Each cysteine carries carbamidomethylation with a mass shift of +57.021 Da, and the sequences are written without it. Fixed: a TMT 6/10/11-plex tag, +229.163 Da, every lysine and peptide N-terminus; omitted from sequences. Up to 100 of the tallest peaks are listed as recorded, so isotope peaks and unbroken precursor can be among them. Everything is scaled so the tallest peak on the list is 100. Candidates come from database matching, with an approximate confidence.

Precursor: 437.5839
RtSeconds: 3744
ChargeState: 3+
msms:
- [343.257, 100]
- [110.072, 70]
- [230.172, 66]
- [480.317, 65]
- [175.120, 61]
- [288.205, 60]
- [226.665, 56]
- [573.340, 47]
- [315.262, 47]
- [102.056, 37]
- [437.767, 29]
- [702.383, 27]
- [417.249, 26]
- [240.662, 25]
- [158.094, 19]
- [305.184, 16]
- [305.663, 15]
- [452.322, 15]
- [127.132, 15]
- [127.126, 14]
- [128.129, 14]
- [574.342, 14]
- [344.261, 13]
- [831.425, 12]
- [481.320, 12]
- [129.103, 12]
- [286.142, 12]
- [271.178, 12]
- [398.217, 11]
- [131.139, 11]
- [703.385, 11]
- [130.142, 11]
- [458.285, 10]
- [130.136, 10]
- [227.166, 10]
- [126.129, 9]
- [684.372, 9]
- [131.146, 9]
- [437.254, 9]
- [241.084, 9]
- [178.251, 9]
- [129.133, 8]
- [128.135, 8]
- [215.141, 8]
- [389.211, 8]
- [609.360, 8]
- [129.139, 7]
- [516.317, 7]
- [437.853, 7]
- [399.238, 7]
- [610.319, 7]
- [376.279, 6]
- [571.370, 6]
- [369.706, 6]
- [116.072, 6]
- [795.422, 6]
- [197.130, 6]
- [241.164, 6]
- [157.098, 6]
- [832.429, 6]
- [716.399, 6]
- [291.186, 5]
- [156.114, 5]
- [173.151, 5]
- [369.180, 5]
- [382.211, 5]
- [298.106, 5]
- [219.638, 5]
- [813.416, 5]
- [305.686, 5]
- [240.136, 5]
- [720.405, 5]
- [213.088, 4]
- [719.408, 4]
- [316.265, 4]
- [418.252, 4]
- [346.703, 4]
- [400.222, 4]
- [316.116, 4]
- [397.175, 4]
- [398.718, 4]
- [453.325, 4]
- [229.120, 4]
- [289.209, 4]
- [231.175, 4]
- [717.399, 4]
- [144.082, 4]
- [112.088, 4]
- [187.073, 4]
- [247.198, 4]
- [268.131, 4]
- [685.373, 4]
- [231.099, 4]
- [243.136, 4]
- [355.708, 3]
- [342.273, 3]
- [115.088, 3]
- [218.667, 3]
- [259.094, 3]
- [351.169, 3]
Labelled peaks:
- 175.120: y1 +R
- 288.205: y2 +L
- 417.249: y3 +E
- 516.317: y4 +V
- 573.340: y5 +G
- 702.383: y6 +E
- 831.425: y7 +E
- 343.257: b1 +I
- 480.317: b2 +H
- 240.662: b2^2
- 609.360: b3 +E
- 305.184: b3^2
- 369.706: b4^2 +E
- 795.422: b5 +G
- 398.217: b5^2
- 158.094: y1-NH3
- 271.178: y2-NH3
- 399.238: y3-H2O
- 400.222: y3-NH3
- 684.372: y6-H2O
- 813.416: y7-H2O
- 389.211: b5-H2O^2
- 315.262: a1
- 452.322: a2
- 129.103: internal-GV-CO
- 157.098: internal-GV
- 187.073: internal-EG
- 215.141: internal-EL-CO
- 229.120: internal-VE
- 231.099: internal-EE-CO
- 241.084: internal-EE-H2O
- 243.136: internal-EL
- 259.094: internal-EE
- 268.131: internal-EGV-H2O
- 286.142: internal-EGV
- 298.106: internal-EEG-H2O
- 316.116: internal-EEG
- 102.056: imm(E)
- 110.072: imm(H)
- 112.088: imm(R-NH3)
- 230.172: cleaved tag
- 126.129: tag reporter
- 127.126: tag reporter
- 127.132: tag reporter
- 128.129: tag reporter
- 128.135: tag reporter
- 129.133: tag reporter
- 129.139: tag reporter
- 130.136: tag reporter
- 130.142: tag reporter
- 131.139: tag reporter
- 131.146: tag reporter
- 231.175: cleaved tag iso1
- 241.164: b2^2 iso1
- 289.209: y2 iso1
- 305.686: b3^2 iso1
- 316.265: a1 iso1
- 344.261: b1 iso1
- 398.718: b5^2 iso1
- 418.252: y3 iso1
- 453.325: a2 iso1
- 481.320: b2 iso1
- 574.342: y5 iso1
- 685.373: y6-H2O iso1
- 703.385: y6 iso1
- 832.429: y7 iso1
Proposed peptides: {"IHEEGVELR": "99%"}
Formula: C54[13C]4H96N15[15N]O18 | Calculated mass: 1309.7193 Da | Precursor error: +8.0 ppm | Explained intensity: 80% | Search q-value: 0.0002 | Protein match: Ferredoxin (Dhaf_4322, B8FUQ7) | Protein positions: 407-415 | Protein's organism: Desulfitobacterium hafniense | Order not shown by the fragments: none

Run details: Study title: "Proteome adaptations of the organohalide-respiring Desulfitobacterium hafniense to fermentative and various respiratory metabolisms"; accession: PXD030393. The specimen is from Desulfitobacterium hafniense DCB-2. Experimental condition: strain: DCB-2; material: cells; extract: OFF-Gel peptide fraction; fraction: 02. The digestion used trypsin. Instrument = Orbitrap Fusion Lumos; fragmentation = HCD.